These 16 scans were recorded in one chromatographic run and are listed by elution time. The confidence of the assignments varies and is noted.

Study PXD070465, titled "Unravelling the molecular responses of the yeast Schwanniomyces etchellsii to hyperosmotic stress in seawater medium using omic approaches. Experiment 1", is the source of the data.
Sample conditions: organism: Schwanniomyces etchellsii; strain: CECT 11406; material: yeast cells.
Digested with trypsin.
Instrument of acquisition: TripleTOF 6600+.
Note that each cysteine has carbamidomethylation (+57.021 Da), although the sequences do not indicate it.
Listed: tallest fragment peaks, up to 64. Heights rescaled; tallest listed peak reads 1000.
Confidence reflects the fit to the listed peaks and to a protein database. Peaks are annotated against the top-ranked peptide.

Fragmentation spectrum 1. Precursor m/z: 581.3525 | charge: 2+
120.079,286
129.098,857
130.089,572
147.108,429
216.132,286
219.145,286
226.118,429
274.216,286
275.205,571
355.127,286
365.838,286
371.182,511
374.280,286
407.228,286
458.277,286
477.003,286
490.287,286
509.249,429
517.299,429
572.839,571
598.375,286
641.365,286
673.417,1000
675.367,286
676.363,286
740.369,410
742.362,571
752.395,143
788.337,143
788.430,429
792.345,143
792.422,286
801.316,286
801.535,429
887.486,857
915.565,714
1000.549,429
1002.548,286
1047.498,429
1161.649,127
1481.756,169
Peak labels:
mz,ion
275.205,y2 +KK
374.280,y3 +V
673.417,y6 +GEI
801.535,y7 +K
915.565,y8 +N
458.277,y8 2+
788.430,b7
887.486,b8 +V
130.089,y1-NH3
219.145,a2
572.839,precursor-NH3 2+
120.079,imm F
Putative peptide: FVNKGEIVKK - near certain, 99%
Mods: none
Theoretical neutral mass: 1160.6917 Da
Precursor mass error: -1.1 ppm
Matched intensity: 39%
Cleavages seen: 5 of 9
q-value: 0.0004

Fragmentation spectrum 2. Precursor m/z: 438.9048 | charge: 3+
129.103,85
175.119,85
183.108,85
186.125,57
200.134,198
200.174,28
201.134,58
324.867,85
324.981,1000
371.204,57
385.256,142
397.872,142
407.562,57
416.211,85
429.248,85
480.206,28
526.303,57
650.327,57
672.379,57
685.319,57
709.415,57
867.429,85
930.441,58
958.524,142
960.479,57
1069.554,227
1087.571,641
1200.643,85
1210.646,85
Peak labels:
mz,ion
175.119,y1 +R
385.256,y3 +PL
672.379,y6 +ESA
429.248,y8 2+ +GK
958.524,y9 +T
1087.571,y10 +E
1200.643,y11 +I
930.441,b9
526.303,y5-NH3
1069.554,y10-H2O
186.125,GK internal
416.211,ETGK internal
Putative peptide: NIETGKESAPLR - near certain, 99%
Mods: none
Theoretical neutral mass: 1313.6939 Da
Precursor mass error: -1.0 ppm
Matched intensity: 44%
Cleavages seen: 7 of 11
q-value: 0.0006

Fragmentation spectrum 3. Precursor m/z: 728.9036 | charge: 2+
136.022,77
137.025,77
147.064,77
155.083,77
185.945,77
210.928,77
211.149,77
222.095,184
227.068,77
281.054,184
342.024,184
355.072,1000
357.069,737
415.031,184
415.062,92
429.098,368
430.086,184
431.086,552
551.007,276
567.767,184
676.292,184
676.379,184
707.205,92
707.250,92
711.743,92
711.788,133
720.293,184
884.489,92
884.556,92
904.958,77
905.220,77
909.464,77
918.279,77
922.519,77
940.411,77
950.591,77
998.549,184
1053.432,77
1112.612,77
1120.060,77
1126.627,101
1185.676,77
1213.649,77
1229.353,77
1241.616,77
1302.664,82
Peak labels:
mz,ion
998.549,y9
1126.627,y10 +K
1112.612,b11
1213.649,b12 +T
155.083,b2-H2O
Putative peptide: TASAKNPLIESTPK - very likely, 90%
Mods: none
Theoretical neutral mass: 1455.7933 Da
Precursor mass error: -0.5 ppm
Matched intensity: 7%
Cleavages seen: 4 of 13
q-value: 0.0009

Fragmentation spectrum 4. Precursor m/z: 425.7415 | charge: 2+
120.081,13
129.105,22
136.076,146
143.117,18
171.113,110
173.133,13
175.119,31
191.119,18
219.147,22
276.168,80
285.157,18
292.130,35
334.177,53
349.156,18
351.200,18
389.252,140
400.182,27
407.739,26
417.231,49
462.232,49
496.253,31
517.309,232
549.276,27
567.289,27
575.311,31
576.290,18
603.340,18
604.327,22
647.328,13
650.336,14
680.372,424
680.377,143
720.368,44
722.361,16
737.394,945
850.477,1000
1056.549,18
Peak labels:
mz,ion
175.119,y1 +R
276.168,y2 +T
389.252,y3 +I
517.309,y4 +Q
680.372,y5 +Y
737.394,y6 +G
171.113,b2 +IG
334.177,b3 +Y
462.232,b4 +Q
575.311,b5 +I
720.368,y6-NH3
143.117,a2
417.231,precursor-NH3 2+
850.477,precursor
292.130,YQ internal
136.076,imm Y
Putative peptide: IGYQITR - near certain, 99%
Mods: none
Theoretical neutral mass: 849.4709 Da
Precursor mass error: -2.8 ppm
Matched intensity: 86%
Cleavages seen: 6 of 6
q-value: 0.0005

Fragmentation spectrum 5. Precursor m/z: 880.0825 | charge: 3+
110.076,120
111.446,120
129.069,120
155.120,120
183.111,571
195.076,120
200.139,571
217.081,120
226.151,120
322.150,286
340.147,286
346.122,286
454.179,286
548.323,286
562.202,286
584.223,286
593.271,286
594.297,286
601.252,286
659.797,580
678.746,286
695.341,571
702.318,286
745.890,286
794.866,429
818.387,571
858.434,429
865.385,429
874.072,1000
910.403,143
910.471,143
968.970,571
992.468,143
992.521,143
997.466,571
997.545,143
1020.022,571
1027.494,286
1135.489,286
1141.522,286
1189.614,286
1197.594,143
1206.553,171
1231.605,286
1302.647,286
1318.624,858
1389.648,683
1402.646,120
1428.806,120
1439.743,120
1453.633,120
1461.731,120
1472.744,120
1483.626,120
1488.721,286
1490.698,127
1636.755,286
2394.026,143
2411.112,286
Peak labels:
mz,ion
997.466,y9
1318.624,y12 +PSH
659.797,y12 2+
1389.648,y13 +A
695.341,y13 2+
1488.721,y14 +V
818.387,y15 2+ +F
968.970,y18 2+ +STI
1141.522,y21 2+ +DET
2411.112,y22 +E
601.252,b5
2394.026,y22-NH3
340.147,b3-NH3
584.223,b5-NH3
1231.605,b11-H2O
1302.647,b12-H2O
200.139,a2
874.072,precursor-H2O 3+
Putative peptide: QVEDETSTIFVAPSHPTSEYGTSR - very likely, 90%
Mods: none
Theoretical neutral mass: 2637.2195 Da
Precursor mass error: +2.4 ppm
Matched intensity: 48%
Cleavages seen: 9 of 23
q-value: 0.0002

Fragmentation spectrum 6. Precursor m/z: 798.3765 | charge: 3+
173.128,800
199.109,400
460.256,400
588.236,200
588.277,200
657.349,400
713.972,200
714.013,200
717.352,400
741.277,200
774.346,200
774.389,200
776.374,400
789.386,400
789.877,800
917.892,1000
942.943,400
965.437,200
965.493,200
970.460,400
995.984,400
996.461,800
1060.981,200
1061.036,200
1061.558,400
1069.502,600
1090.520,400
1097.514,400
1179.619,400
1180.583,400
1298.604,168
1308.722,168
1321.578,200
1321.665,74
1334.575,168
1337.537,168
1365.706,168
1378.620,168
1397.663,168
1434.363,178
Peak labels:
mz,ion
776.374,y6
1321.578,y11
1378.620,y12 +G
917.892,y16 2+
1069.502,y19 2+ +FGV
460.256,b5
1060.981,y19-NH3 2+
Putative peptide: VGVFGVFDGHGGKECANVVCER - very likely, 90%
Mods: only the fixed ones
Theoretical neutral mass: 2392.1052 Da
Precursor mass error: +1.0 ppm
Matched intensity: 22%
Cleavages seen: 6 of 21
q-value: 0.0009

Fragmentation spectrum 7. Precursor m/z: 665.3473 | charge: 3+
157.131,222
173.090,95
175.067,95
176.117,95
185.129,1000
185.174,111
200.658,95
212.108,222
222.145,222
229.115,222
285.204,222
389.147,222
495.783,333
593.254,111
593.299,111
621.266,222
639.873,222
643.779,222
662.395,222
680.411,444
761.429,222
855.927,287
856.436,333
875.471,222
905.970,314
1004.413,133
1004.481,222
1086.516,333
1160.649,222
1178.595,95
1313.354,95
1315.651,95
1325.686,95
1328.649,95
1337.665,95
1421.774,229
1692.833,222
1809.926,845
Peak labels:
mz,ion
680.411,y6
495.783,y9 2+ +PNV
1421.774,y13
855.927,y15 2+ +EC
1809.926,y16 +V
185.129,b2 +AI
1004.481,b9
662.395,y6-H2O
1160.649,y11-H2O
1692.833,y15-H2O
157.131,a2
856.436,y15 2+ 13C
Putative peptide: AIVECDKTSPNVLAYVSK - very likely, 90%
Mods: only the fixed ones
Theoretical neutral mass: 1993.0190 Da
Precursor mass error: +0.5 ppm
Matched intensity: 52%
Cleavages seen: 5 of 17
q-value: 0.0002

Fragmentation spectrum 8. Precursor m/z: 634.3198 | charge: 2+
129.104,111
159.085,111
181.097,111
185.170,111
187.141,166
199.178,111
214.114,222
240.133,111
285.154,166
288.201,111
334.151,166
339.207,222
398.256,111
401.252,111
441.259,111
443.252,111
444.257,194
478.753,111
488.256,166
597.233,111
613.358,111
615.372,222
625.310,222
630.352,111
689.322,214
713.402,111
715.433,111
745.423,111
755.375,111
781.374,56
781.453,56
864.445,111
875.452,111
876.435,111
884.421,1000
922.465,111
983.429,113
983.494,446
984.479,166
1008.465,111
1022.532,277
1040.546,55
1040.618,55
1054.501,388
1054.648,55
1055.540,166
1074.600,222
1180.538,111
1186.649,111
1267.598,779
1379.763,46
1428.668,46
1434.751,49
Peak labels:
mz,ion
755.375,y6
884.421,y7 +E
983.494,y8 +V
1054.501,y9 +A
214.114,b2 +VN
285.154,b3 +A
129.104,y1-H2O
625.310,precursor-H2O 2+
Putative peptide: VNAVEEANFFK - very likely, 90%
Mods: none
Theoretical neutral mass: 1266.6245 Da
Precursor mass error: +0.5 ppm
Matched intensity: 30%
Cleavages seen: 4 of 10
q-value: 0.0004

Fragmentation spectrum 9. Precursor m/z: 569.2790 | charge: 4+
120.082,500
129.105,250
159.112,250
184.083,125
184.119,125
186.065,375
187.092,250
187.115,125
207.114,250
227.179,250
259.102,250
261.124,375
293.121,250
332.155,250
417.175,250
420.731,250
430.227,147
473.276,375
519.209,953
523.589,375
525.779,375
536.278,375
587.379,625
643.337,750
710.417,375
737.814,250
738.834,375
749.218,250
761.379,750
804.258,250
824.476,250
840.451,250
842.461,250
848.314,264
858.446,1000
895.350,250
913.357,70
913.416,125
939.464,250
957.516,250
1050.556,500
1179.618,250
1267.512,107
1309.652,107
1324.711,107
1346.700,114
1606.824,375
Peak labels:
mz,ion
710.417,y6
824.476,y7 +N
1050.556,y9 +PE
525.779,y9 2+
1179.618,y10 +E
523.589,y13 3+ +PYE
417.175,b4-H2O
120.082,imm F
Putative peptide: EFTGISAPYEEPENAEIHLK - very likely, 90%
Mods: none
Theoretical neutral mass: 2273.0852 Da
Precursor mass error: +0.7 ppm
Matched intensity: 19%
Cleavages seen: 5 of 19
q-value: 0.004

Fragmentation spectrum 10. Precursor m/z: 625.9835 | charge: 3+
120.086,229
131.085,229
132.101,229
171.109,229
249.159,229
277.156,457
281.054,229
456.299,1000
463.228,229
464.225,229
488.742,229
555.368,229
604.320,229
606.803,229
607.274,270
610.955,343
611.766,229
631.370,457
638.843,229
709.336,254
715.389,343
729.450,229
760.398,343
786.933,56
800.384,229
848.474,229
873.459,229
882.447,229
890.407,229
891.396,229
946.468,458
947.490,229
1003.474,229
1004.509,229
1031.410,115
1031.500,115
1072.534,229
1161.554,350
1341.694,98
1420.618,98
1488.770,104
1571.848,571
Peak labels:
mz,ion
456.299,y4
555.368,y5 +V
715.389,y6 +C
873.459,y8 +SA
890.407,b7
1003.474,b8 +L
1161.554,b10 +SA
606.803,y11-H2O 2+
Putative peptide: INDRFDELSACVPALR - very likely, 90%
Mods: only the fixed ones
Theoretical neutral mass: 1874.9309 Da
Precursor mass error: -1.2 ppm
Matched intensity: 25%
Cleavages seen: 5 of 15
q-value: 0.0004

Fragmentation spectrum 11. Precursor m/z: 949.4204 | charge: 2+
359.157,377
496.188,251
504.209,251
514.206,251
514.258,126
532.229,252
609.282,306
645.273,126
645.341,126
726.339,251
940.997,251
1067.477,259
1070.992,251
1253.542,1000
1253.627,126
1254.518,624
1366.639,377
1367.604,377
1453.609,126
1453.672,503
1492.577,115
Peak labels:
mz,ion
1067.477,y8
1253.542,y10 +GE
1366.639,y11 +L
1453.672,y12 +S
532.229,b5
Putative peptide: LEDSSLGEDDDEFWIK - very likely, 90%
Mods: none
Theoretical neutral mass: 1896.8265 Da
Precursor mass error: -0.1 ppm
Matched intensity: 38%
Cleavages seen: 4 of 15
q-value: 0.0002

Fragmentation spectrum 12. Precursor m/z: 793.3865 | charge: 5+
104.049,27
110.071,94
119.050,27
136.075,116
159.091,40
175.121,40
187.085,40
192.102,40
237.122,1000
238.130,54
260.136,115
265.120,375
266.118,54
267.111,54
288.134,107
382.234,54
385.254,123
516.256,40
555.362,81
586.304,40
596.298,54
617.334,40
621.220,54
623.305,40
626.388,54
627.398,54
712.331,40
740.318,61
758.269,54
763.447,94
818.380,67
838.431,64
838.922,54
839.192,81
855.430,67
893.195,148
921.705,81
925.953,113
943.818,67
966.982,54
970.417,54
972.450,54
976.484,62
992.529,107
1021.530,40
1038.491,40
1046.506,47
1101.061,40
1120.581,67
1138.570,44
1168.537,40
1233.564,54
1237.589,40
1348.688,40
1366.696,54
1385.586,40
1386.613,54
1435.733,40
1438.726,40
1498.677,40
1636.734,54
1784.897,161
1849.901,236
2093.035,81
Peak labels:
mz,ion
175.121,y1 +R
385.254,y3 +PL
555.362,y5 +GI
626.388,y6 +A
763.447,y7 +H
382.234,y7 2+
992.529,y9 +ND
1120.581,y10 +Q
617.334,y11 2+ +L
1348.688,y12 +D
1435.733,y13 +S
1101.061,y19 2+
1849.901,y34 2+
265.120,b2 +TY
966.982,y17-H2O 2+
237.122,a2
267.111,EH internal
110.071,imm H
136.075,imm Y
Putative peptide: TYMSESGEHIVAGTGELHLEICLSDLQNDHAGIPLR - very likely, 90%
Mods: only the fixed ones
Theoretical neutral mass: 3961.8939 Da
Precursor mass error: +0.6 ppm
Matched intensity: 50%
Cleavages seen: 12 of 35
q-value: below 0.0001

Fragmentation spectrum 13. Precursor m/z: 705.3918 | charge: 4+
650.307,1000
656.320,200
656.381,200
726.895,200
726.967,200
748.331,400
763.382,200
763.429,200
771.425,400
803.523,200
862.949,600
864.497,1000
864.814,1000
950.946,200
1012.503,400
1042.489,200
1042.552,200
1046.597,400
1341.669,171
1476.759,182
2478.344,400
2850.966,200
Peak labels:
mz,ion
650.307,y7
763.382,y8 +I
1046.597,y20 2+
2478.344,y24
Putative peptide: NLLASIDHSDALRLPQIVVIGSQSSGK - toss-up, 60%; none of these - toss-up, 40%

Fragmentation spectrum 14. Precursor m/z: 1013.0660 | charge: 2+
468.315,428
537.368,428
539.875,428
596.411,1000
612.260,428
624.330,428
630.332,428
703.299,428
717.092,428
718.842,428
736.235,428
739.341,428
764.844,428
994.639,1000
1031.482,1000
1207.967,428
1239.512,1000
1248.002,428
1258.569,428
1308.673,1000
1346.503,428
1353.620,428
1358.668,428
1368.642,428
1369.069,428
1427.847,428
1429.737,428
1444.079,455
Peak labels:
mz,ion
1031.482,y8
1429.737,y11 +WLV
596.411,b6
994.639,b9 +WLV
Putative peptide: KLGALIWLVPEDIIECR - toss-up, 60%; none of these - toss-up, 40%

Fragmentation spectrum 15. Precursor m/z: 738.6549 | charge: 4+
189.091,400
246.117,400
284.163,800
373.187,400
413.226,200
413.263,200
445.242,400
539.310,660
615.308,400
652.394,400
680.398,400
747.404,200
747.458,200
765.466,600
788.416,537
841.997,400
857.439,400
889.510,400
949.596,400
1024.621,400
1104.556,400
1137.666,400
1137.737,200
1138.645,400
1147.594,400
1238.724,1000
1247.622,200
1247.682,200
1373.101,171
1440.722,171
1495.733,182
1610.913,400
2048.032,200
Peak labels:
mz,ion
539.310,y5
652.394,y6 +L
765.466,y7 +L
949.596,y9 +LA
1137.666,y11 +ST
1238.724,y12 +T
1610.913,y15 +VCL
189.091,b2 +ST
747.404,y14-H2O 2+
284.163,b3-H2O
Putative peptide: STLPIGAGLGSSASAAVCLTSTLALLGGHIR - very likely, 90%
Mods: only the fixed ones
Theoretical neutral mass: 2950.5910 Da
Precursor mass error: -0.2 ppm
Matched intensity: 42%
Cleavages seen: 8 of 30
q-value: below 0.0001

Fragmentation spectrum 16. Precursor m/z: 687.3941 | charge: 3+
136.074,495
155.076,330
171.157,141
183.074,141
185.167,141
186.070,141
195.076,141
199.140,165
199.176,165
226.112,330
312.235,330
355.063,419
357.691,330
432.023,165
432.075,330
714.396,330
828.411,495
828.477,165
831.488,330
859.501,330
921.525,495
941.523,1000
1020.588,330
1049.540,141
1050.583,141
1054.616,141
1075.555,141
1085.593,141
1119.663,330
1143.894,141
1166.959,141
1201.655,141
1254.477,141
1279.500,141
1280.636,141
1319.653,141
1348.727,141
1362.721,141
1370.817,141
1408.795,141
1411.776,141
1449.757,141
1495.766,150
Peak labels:
mz,ion
714.396,y6
941.523,y8 +IN
1054.616,y9 +L
1201.655,y10 +F
1348.727,y11 +F
859.501,b8
1119.663,b10 +FL
185.167,a2
Putative peptide: VIVVPGFFFLINPQNLSR - very likely, 90%
Mods: none
Theoretical neutral mass: 2059.1619 Da
Precursor mass error: -0.7 ppm
Matched intensity: 25%
Cleavages seen: 5 of 17
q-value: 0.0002